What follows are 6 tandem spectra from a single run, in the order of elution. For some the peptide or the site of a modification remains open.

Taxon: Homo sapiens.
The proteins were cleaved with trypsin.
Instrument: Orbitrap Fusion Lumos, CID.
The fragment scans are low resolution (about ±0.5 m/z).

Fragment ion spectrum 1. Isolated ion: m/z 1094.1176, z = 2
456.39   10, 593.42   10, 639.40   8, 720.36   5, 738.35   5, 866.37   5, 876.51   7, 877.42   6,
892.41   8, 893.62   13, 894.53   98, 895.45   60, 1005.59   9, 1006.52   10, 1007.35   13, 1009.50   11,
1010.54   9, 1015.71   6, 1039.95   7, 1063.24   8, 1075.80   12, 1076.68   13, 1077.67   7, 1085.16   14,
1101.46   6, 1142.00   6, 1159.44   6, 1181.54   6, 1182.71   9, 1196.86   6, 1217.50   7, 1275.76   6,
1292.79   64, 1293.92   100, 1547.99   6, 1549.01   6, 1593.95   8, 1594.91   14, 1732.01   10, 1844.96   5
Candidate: [TMT6plex]-IIHGNQIATN[Deamidated]GVVHVIDR picked at isotope +1 - highly likely, 90%
Fragment annotation:
456.39   10 (b2), 593.42   10 (b3), 639.40   8 (y5), 720.36   5 (y6-18), 738.35   5 (y6), 866.37   5 (n/a), 876.51   7 (y8-18), 877.42   6 (n/a),
892.41   8 (b6), 893.62   13 (n/a), 894.53   98 (y8), 895.45   60 (y8 13C), 1005.59   9 (b7), 1006.52   10 (b17^2), 1007.35   13 (n/a), 1009.50   11 (y9),
1010.54   9 (y9 13C), 1015.71   6 (n/a), 1039.95   7 (n/a), 1063.24   8 (n/a), 1075.80   12 (n/a), 1076.68   13 (b8), 1077.67   7 (b8 13C), 1085.16   14 (n/a),
1101.46   6 (n/a), 1142.00   6 (n/a), 1159.44   6 (n/a), 1181.54   6 (y11), 1182.71   9 (n/a), 1196.86   6 (n/a), 1217.50   7 (n/a), 1275.76   6 (b10-17),
1292.79   64 (b10), 1293.92   100 (n/a), 1547.99   6 (b13), 1549.01   6 (b13 13C), 1593.95   8 (y15), 1594.91   14 (n/a), 1732.01   10 (n/a), 1844.96   5 (n/a)

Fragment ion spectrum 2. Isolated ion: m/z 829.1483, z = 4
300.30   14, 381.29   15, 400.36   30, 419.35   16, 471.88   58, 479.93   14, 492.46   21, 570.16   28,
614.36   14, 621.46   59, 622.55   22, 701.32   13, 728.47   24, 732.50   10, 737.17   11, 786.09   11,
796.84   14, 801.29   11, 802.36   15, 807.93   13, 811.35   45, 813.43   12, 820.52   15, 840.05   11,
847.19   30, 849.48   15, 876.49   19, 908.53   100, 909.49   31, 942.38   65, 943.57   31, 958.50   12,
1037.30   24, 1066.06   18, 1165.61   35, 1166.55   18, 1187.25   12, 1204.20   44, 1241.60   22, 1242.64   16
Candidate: [TMT6plex]-GLP[Oxidation]GPP[Oxidation]GAPGP[Oxidation]QGFQGPPGEP[Oxidation]GEP[Oxidation]GASGPMGPR - less likely, 20%; [TMT6plex]-GLP[Oxidation]GP[Oxidation]PGAP[Oxidation]GPQGFQGPPGEP[Oxidation]GEP[Oxidation]GASGPMGPR - less likely, 20%
Positional isomers that this scan does not fully resolve.
Fragment annotation for the first candidate:
300.30   14 (n/a), 381.29   15 (n/a), 400.36   30 (b2), 419.35   16 (n/a), 471.88   58 (y10^2), 479.93   14 (n/a), 492.46   21 (n/a), 570.16   28 (n/a),
614.36   14 (y6), 621.46   59 (y13^2), 622.55   22 (n/a), 701.32   13 (y7), 728.47   24 (n/a), 732.50   10 (n/a), 737.17   11 (n/a), 786.09   11 (n/a),
796.84   14 (n/a), 801.29   11 (n/a), 802.36   15 (y17-18^2), 807.93   13 (n/a), 811.35   45 (y17^2), 813.43   12 (n/a), 820.52   15 (n/a), 840.05   11 (y18^2),
847.19   30 (b16^2), 849.48   15 (n/a), 876.49   19 (n/a), 908.53   100 (b8), 909.49   31 (b8 13C), 942.38   65 (y10), 943.57   31 (y10 13C), 958.50   12 (n/a),
1037.30   24 (b20^2), 1066.06   18 (n/a), 1165.61   35 (n/a), 1166.55   18 (n/a), 1187.25   12 (n/a), 1204.20   44 (n/a), 1241.60   22 (y13), 1242.64   16 (y13 13C)

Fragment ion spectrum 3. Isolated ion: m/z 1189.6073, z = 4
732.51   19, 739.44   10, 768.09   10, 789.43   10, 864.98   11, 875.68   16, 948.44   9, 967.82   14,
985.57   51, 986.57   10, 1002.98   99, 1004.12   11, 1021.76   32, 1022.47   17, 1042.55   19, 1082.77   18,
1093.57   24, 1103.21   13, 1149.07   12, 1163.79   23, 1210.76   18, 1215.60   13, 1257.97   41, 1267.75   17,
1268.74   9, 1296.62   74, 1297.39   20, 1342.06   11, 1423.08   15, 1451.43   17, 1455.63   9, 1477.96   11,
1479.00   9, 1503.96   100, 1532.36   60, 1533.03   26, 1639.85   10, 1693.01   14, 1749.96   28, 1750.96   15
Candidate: [TMT6plex]-DSLYK[TMT6plex]DAMQYASESK[TMT6plex]DTELAEELLQWFLQEEK[TMT6plex] picked at isotope +1 - less likely, 20%; [TMT6plex]-DSLYK[TMT6plex]DAMQYASESK[TMT6plex]DTELAEELLQ[Deamidated]WFLQEEK[TMT6plex] - less likely, 10%; [TMT6plex]-DSLYK[TMT6plex]DAMQ[Deamidated]YASESK[TMT6plex]DTELAEELLQWFLQEEK[TMT6plex] - less likely, 5%
Deamidation and a 13C precursor both add about 1 Da.
Fragment annotation for the first candidate:
732.51   19 (n/a), 739.44   10 (n/a), 768.09   10 (n/a), 789.43   10 (n/a), 864.98   11 (n/a), 875.68   16 (y5), 948.44   9 (n/a), 967.82   14 (n/a),
985.57   51 (n/a), 986.57   10 (n/a), 1002.98   99 (y14^2), 1004.12   11 (n/a), 1021.76   32 (n/a), 1022.47   17 (y6), 1042.55   19 (n/a), 1082.77   18 (n/a),
1093.57   24 (n/a), 1103.21   13 (n/a), 1149.07   12 (n/a), 1163.79   23 (n/a), 1210.76   18 (n/a), 1215.60   13 (n/a), 1257.97   41 (n/a), 1267.75   17 (n/a),
1268.74   9 (n/a), 1296.62   74 (n/a), 1297.39   20 (n/a), 1342.06   11 (n/a), 1423.08   15 (n/a), 1451.43   17 (n/a), 1455.63   9 (n/a), 1477.96   11 (n/a),
1479.00   9 (n/a), 1503.96   100 (n/a), 1532.36   60 (b21^2), 1533.03   26 (n/a), 1639.85   10 (n/a), 1693.01   14 (n/a), 1749.96   28 (n/a), 1750.96   15 (n/a)

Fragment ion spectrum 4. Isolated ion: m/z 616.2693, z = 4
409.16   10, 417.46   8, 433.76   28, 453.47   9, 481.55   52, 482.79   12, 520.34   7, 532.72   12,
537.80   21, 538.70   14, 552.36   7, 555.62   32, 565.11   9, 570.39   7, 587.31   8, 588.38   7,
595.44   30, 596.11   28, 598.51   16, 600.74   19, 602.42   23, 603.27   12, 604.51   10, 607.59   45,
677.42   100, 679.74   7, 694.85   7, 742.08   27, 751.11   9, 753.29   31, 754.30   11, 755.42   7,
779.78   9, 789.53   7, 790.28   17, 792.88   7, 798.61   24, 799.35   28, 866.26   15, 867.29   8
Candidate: [TMT6plex]-TGC[Methylthio]TDINEC[Methylthio]EIGAHNC[Methylthio]GK[TMT6plex] picked at isotope +1 - more likely than not, 70%
Fragment annotation:
409.16   10 (n/a), 417.46   8 (y5^2), 433.76   28 (n/a), 453.47   9 (n/a), 481.55   52 (y7^2), 482.79   12 (n/a), 520.34   7 (n/a), 532.72   12 (y12^3),
537.80   21 (y8^2), 538.70   14 (n/a), 552.36   7 (n/a), 555.62   32 (n/a), 565.11   9 (n/a), 570.39   7 (y13^3), 587.31   8 (n/a), 588.38   7 (n/a),
595.44   30 (n/a), 596.11   28 (n/a), 598.51   16 (n/a), 600.74   19 (n/a), 602.42   23 (y9^2), 603.27   12 (n/a), 604.51   10 (n/a), 607.59   45 (n/a),
677.42   100 (n/a), 679.74   7 (n/a), 694.85   7 (n/a), 742.08   27 (n/a), 751.11   9 (b11^2), 753.29   31 (b5), 754.30   11 (b5 13C), 755.42   7 (n/a),
779.78   9 (b12^2), 789.53   7 (y12-18^2), 790.28   17 (n/a), 792.88   7 (n/a), 798.61   24 (y12^2), 799.35   28 (n/a), 866.26   15 (b6), 867.29   8 (b6 13C)

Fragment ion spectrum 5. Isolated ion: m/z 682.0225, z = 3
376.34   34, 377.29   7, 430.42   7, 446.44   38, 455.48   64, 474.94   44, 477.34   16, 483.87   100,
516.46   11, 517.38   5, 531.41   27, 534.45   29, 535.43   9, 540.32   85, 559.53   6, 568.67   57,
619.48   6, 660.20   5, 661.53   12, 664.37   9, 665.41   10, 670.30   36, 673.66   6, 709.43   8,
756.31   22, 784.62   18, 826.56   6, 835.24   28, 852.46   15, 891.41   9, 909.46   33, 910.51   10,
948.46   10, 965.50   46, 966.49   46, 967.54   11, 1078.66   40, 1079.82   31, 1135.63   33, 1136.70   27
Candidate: [TMT6plex]-TVSYN[Deamidated]GILGPEC[Methylthio]GTK[TMT6plex] - highly likely, 90%
Fragment annotation:
376.34   34 (y1), 377.29   7 (y1 13C), 430.42   7 (b2), 446.44   38 (n/a), 455.48   64 (y6^2), 474.94   44 (n/a), 477.34   16 (y2), 483.87   100 (y7^2),
516.46   11 (y3-18), 517.38   5 (n/a), 531.41   27 (n/a), 534.45   29 (y3), 535.43   9 (y3 13C), 540.32   85 (n/a), 559.53   6 (b9-18^2), 568.67   57 (b9^2),
619.48   6 (n/a), 660.20   5 (n/a), 661.53   12 (n/a), 664.37   9 (n/a), 665.41   10 (y4-18), 670.30   36 (n/a), 673.66   6 (n/a), 709.43   8 (n/a),
756.31   22 (n/a), 784.62   18 (b13^2), 826.56   6 (n/a), 835.24   28 (b14^2), 852.46   15 (b6), 891.41   9 (y6-18), 909.46   33 (y6), 910.51   10 (y6 13C),
948.46   10 (y7-18 or b7-17), 965.50   46 (b7), 966.49   46 (y7), 967.54   11 (y7 13C), 1078.66   40 (b8), 1079.82   31 (b8 13C), 1135.63   33 (b9), 1136.70   27 (b9 13C)

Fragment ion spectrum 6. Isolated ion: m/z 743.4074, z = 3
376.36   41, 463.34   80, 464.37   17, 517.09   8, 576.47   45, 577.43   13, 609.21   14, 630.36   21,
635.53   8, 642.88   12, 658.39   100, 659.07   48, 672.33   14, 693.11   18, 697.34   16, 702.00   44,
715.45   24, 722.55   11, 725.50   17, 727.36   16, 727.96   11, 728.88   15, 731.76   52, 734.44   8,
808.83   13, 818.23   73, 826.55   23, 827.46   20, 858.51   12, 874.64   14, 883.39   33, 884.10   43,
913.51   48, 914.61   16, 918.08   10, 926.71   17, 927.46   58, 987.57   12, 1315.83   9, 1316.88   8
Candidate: [TMT6plex]-TVSLLDEN[Deamidated]NVSSYLSK[TMT6plex] - about even, 50%; [TMT6plex]-TVSLLDENN[Deamidated]VSSYLSK[TMT6plex] - about even, 50%
Positional isomers that this scan does not fully resolve.
Fragment annotation for the first candidate:
376.36   41 (y1), 463.34   80 (y2), 464.37   17 (y2 13C), 517.09   8 (n/a), 576.47   45 (y3), 577.43   13 (y3 13C), 609.21   14 (b9^2), 630.36   21 (b4),
635.53   8 (n/a), 642.88   12 (n/a), 658.39   100 (b10^2), 659.07   48 (n/a), 672.33   14 (n/a), 693.11   18 (b11-18^2), 697.34   16 (n/a), 702.00   44 (b11^2),
715.45   24 (n/a), 722.55   11 (y4-17), 725.50   17 (b5-18), 727.36   16 (n/a), 727.96   11 (n/a), 728.88   15 (n/a), 731.76   52 (n/a), 734.44   8 (y11-18^2),
808.83   13 (n/a), 818.23   73 (b13-18^2), 826.55   23 (y5), 827.46   20 (n/a), 858.51   12 (b6), 874.64   14 (b14-18^2), 883.39   33 (b14^2), 884.10   43 (n/a),
913.51   48 (y6), 914.61   16 (y6 13C), 918.08   10 (b15-18^2), 926.71   17 (n/a), 927.46   58 (b15^2), 987.57   12 (b7), 1315.83   9 (b10), 1316.88   8 (b10 13C)